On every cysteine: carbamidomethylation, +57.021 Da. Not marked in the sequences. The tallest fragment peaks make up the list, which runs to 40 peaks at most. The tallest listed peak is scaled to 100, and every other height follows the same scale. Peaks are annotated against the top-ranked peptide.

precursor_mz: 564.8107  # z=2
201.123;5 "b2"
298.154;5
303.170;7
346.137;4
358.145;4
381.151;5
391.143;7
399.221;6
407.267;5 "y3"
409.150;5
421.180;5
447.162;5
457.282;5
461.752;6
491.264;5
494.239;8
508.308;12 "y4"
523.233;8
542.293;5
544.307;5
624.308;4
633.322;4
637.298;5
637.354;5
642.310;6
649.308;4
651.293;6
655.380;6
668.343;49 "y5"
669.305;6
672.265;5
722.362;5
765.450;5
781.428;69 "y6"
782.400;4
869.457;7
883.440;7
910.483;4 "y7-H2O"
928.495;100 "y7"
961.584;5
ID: SLFLCTFLK (very high, 99%)
PTMs: only the fixed ones; Calculated monoisotopic mass: 1127.6049 Da; Precursor error: +1.7 ppm; Explained intensity: 57%; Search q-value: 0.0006; Species: Homo sapiens

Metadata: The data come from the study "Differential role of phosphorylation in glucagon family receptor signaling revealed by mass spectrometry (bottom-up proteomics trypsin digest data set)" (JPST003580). The sample analysed here came from Homo sapiens. Experimental condition: strain: FreeStyle 293-F; material: cells; treatment: glucagon (1-29); dose: 1 µM; time: 10 min. Digestion enzyme: trypsin.